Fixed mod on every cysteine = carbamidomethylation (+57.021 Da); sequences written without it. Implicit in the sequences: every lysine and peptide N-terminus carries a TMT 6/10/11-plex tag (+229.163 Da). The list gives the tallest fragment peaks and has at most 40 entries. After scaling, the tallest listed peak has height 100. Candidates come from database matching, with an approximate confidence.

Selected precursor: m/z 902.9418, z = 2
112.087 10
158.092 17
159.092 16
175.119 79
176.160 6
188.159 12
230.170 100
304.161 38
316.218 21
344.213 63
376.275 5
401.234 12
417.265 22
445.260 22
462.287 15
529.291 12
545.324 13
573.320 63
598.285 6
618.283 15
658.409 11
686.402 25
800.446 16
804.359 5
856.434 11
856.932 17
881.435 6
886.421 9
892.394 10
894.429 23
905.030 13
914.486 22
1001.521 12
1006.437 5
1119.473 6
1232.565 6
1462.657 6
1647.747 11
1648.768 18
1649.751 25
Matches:
- NTQINNSWGQEER (99%)
PTMs: only the fixed ones | Elemental formula: C72[13C]4H118N23[15N]O27 | Calculated mass: 1803.8703 Da | Error: -0.7 ppm | Backbone bonds with an ion: 10 of 12 | Taxon: Mus musculus | Observed mass: 1803.869 Da | Residues whose order the peaks leave open: G9-E11
Ion assignments: 112.09 -> imm(R-NH3), 158.09 -> y1-NH3, 159.09 -> imm(W), 175.12 -> y1, 230.17 -> tag ion, 304.16 -> y2, 316.22 -> a1, 344.21 -> b1, 417.27 -> a2, 445.26 -> b2, 545.32 -> a3, 573.32 -> b3, 618.28 -> y5, 658.41 -> a4, 686.40 -> b4, 800.45 -> b5, 804.36 -> y6, 894.43 -> precursor-NH3 2+, 914.49 -> b6, 1001.52 -> b7, 1119.47 -> y9, 1232.57 -> y10

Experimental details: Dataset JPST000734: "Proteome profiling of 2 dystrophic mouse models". Species: Mus musculus. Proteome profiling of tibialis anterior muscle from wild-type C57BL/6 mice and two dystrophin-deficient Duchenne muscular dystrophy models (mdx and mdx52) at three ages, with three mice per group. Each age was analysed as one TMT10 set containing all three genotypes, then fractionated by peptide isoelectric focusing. Conditions of this sample: strain: C57BL/6 background; material: tibialis anterior muscle; health: mixed: healthy and Duchenne muscular dystrophy models; multiplexed genotypes: wild type, mdx, mdx52 (3 mice each); fraction: IEF fraction 57. The peptides result from digestion with trypsin. Instrument used: Q Exactive. Fragmentation used: HCD.